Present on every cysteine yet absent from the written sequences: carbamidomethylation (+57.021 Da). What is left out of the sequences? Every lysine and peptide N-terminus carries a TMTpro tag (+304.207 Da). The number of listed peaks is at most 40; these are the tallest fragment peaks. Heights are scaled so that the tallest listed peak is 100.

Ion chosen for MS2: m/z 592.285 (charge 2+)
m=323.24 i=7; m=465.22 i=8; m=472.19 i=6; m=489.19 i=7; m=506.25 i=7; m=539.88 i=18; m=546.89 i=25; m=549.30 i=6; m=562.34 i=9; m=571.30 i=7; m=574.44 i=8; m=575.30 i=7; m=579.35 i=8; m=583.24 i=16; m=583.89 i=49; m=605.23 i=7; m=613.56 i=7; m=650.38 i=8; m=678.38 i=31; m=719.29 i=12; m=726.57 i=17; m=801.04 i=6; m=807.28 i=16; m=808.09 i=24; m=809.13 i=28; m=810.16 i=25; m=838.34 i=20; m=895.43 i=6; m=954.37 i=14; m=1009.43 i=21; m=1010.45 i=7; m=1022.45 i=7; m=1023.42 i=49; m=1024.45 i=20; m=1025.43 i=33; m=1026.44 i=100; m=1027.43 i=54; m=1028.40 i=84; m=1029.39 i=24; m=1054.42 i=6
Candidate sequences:
1) CNVCGNR 0.99
Chemical formula: C39[13C]7H79N15[15N]2O15S2
Calculated mass: 1182.5559 Da
Intensity explained: 21%
Bond coverage: 6 of 6
From protein: Sal-like protein 2 (SALL2, Q9Y467)
Position in protein: 403-409
Order not fixed by the main ion series: none
Ion assignments: 678.38 [b3], 1009.43 [b6], 838.34 [b4], 583.24 [prec-H2O^2+], 719.29 [y6], 562.34 [b2-NH3], 465.22 [b1], 579.35 [b2], 650.38 [a3], 506.25 [y4], 1010.45 [b6 M+1], 489.19 [y4-NH3], 605.23 [y5], 895.43 [b5]

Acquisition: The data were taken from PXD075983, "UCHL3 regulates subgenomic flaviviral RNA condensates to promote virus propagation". Sample from Homo sapiens. The protease here was trypsin. The instrument was Q Exactive HF, and the fragmentation method was CID. Fragment m/z values are accurate only to about 0.5.